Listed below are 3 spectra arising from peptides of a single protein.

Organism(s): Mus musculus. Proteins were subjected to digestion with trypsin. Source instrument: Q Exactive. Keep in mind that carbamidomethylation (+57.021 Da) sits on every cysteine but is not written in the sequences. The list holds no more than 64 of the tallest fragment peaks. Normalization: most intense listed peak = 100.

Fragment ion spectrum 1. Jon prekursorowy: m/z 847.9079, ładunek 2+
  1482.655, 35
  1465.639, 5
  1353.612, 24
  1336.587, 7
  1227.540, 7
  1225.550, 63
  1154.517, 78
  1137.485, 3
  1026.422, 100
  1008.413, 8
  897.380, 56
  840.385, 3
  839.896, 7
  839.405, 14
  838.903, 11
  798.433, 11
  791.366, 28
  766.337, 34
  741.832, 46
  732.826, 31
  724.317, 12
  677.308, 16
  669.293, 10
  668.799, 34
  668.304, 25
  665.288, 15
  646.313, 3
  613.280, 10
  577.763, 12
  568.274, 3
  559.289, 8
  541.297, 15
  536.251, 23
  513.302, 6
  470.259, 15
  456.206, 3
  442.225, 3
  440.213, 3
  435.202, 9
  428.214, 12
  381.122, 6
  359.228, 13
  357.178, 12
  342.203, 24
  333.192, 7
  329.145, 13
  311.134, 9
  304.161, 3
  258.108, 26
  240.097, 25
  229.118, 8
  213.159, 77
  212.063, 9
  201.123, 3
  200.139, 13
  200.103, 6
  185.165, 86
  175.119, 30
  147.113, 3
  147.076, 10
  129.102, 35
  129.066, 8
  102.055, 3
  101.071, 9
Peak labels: 101.071 (imm. Q), 102.055 (imm. E), 175.119 (y1), 185.165 (a2), 200.103 (internal QA), 200.139 (internal AK), 201.123 (internal VE-CO), 213.159 (b2), 229.118 (internal VE), 240.097 (internal EQ-H2O), 258.108 (internal EQ), 304.161 (y2), 311.134 (internal EQA-H2O), 329.145 (internal EQA), 342.203 (b3), 357.178 (internal VEQ), 428.214 (internal VEQA), 435.202 (y3), 470.259 (b4), 513.302 (a5), 536.251 (y4), 541.297 (b5), 577.763 (y9++), 613.280 (y10++), 665.288 (y5), 668.304 (y11-H2O++), 668.799 (y11-NH3++), 677.308 (y11++), 732.826 (y12-H2O++), 741.832 (y12++), 766.337 (y6), 791.366 (y13++), 798.433 (b7), 838.903 (precursor-H2O++), 839.405 (precursor-H2O++ isotope), 897.380 (y7), 1008.413 (y8-H2O), 1026.422 (y8), 1137.485 (y9-NH3), 1154.517 (y9), 1225.550 (y10), 1336.587 (y11-NH3), 1353.612 (y11), 1465.639 (y12-NH3), 1482.655 (y12)
Candidates:
- IVEQAKEMTETMER 99%

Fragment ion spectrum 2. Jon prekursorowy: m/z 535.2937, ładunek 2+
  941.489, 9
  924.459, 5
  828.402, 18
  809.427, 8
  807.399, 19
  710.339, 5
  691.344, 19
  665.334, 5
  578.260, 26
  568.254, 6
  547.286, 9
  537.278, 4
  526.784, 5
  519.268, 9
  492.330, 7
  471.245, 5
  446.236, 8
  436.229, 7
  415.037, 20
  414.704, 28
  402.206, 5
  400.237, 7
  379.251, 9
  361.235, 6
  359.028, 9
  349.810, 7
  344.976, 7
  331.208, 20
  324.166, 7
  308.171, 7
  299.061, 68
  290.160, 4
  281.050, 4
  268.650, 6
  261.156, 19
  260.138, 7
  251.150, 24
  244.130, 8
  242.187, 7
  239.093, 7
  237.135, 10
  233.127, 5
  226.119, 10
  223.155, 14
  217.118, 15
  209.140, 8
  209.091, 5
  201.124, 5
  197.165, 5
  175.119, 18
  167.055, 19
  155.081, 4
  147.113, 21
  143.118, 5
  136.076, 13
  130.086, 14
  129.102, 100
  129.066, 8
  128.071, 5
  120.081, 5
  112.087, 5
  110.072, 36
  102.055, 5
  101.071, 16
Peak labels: 102.055 (imm. E), 110.072 (imm. H), 129.102 (y1-H2O), 130.086 (y1-NH3), 147.113 (y1), 242.187 (b2), 244.130 (y2-NH3), 261.156 (y2), 308.171 (internal HIG), 361.235 (b3-H2O), 414.704 (y7++), 471.245 (y8++), 492.330 (b4), 526.784 (precursor-NH3++), 578.260 (y5), 691.344 (y6), 809.427 (b7), 828.402 (y7), 924.459 (y8-NH3), 941.489 (y8)
Candidates:
- KLHIGMENK 99%

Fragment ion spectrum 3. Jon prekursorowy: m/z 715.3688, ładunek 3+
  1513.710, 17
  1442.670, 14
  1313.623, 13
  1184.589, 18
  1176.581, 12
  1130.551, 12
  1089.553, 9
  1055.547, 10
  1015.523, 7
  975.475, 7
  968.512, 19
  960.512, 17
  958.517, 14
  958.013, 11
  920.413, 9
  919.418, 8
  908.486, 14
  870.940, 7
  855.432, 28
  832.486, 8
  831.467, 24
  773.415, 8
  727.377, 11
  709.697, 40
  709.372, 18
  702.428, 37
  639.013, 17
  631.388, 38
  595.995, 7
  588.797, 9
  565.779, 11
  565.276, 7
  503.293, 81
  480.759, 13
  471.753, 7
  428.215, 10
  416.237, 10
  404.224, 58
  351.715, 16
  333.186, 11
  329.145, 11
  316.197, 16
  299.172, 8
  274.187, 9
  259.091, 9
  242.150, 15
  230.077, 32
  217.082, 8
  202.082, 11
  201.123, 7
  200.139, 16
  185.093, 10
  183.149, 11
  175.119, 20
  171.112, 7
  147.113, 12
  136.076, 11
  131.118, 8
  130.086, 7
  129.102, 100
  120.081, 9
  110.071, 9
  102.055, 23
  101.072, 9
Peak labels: 101.072 (imm. Q), 102.055 (imm. E), 171.112 (internal VA), 175.119 (y1), 200.139 (internal AK), 201.123 (internal LS), 202.082 (a2), 217.082 (internal SE), 230.077 (b2), 242.150 (internal LQ), 259.091 (internal EE), 316.197 (y6++), 329.145 (b3), 333.186 (y3), 351.715 (y7++), 404.224 (y4), 416.237 (y8++), 428.215 (b7++), 471.753 (y9-H2O++), 480.759 (y9++), 503.293 (y5), 588.797 (y11++), 631.388 (y6), 639.013 (y17+++), 702.428 (y7), 709.372 (y13++), 709.697 (precursor-NH3+++), 727.377 (b6), 831.467 (y8), 855.432 (b7), 870.940 (b15++), 908.486 (y16++), 958.013 (y17++), 958.517 (y17++ isotope), 960.512 (y9), 968.512 (b8), 1015.523 (y18++), 1055.547 (b9), 1089.553 (y10), 1176.581 (y11), 1184.589 (b10), 1313.623 (b11), 1442.670 (b12), 1513.710 (b13)
Candidates:
- NDVERLQLSEEEAKVATGR 99%

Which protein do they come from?
Unconventional myosin-Va (Myo5a, Q99104).